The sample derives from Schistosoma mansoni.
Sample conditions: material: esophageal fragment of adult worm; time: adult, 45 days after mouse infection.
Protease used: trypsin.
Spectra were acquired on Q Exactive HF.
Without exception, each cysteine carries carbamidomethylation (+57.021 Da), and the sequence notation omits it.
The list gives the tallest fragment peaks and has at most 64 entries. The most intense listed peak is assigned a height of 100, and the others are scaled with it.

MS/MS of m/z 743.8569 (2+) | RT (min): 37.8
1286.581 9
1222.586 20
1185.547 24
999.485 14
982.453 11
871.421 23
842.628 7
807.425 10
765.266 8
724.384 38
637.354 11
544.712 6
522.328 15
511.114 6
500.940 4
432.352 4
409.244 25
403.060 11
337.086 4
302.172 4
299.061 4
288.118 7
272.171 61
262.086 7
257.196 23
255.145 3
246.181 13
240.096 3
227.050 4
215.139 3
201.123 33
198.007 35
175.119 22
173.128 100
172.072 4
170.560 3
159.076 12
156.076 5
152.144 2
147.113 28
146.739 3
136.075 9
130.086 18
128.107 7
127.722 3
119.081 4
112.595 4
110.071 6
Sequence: SITGEQM(ox)SDIYVK [0.99]
Modifications: oxidation on M7 | Elemental formula: C63H103N15O24S | Calculated monoisotopic mass: 1485.7021 Da | Precursor mass error: -1.9 ppm | Cleavages seen: 10 of 12 | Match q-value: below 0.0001 | Measured neutral mass: 1485.699 Da | Residues the ladder does not order: S1-I2, G4-E5
Peak identities: y1 = 147.113; y2 = 246.181; y3 = 409.244; y4 = 522.328; y5 = 637.354; y6 = 724.384; y7 = 871.421; y8 = 999.485; y10 = 1185.547; y11 = 1286.581; b2 = 201.123; b3 = 302.172; y1-17 = 130.086; y7-64 = 807.425; y8-17 = 982.453; y11-64 = 1222.586; a2 = 173.128; internal TG = 159.076; internal IT = 215.139; internal TGE = 288.118; Y immonium = 136.075